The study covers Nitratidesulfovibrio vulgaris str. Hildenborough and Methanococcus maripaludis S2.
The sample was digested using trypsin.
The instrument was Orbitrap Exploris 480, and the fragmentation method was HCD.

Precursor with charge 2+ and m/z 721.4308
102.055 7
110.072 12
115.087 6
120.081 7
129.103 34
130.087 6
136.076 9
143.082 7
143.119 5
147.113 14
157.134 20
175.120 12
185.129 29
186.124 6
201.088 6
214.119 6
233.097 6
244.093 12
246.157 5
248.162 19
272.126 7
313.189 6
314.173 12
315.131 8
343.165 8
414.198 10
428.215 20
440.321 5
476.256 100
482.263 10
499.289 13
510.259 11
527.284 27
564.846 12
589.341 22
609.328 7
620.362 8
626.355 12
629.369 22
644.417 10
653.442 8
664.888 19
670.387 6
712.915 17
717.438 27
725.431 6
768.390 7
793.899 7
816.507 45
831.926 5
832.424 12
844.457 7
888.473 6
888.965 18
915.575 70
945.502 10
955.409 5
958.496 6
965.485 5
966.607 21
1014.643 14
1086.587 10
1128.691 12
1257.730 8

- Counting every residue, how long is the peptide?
  It has 13 residues.

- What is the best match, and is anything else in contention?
  #1 LAENVVVKIPMTK - 99%

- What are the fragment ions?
  476.256 (y4), 915.575 (y8), 816.507 (y7), 129.103 (y1-18), 185.129 (b2), 527.284 (b5), 717.438 (y6), 629.369 (y11(2+)), 589.341 (y5), 966.607 (b9), 157.134 (a2), 428.215 (b4), 664.888 (y12(2+)), 248.162 (y2), 712.915 (precursor-17(2+)), 147.113 (y1), 1014.643 (y9), 499.289 (a5), 314.173 (b3), 564.846 (y10(2+)), 1128.691 (y10), 244.093 (int(EN)), 626.355 (b6), 510.259 (b5-17), 414.198 (int(AENV)), 315.131 (int(AEN)), 620.362 (y11-18(2+)), 343.165 (int(ENV)), 1257.730 (y11), 102.055 (Imm-E), 609.328 (b6-17), 130.087 (y1-17), 233.097 (int(MT)), 201.088 (int(AE)), 186.124 (int(NV-28)), 725.431 (b7), 313.189 (int(NVV)), 214.119 (int(NV))

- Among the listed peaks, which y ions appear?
  y1, y2, y4, y5, y6, y7, y8, y9, y10, y11 and y12.

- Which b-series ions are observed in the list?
  b2, b3, b4, b5, b6, b7 and b9.

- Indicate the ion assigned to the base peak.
  The m/z 476.256 peak is y4, meaning the last 4 residues (PMTK), charge 1+.

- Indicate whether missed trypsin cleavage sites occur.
  1 found, after K8.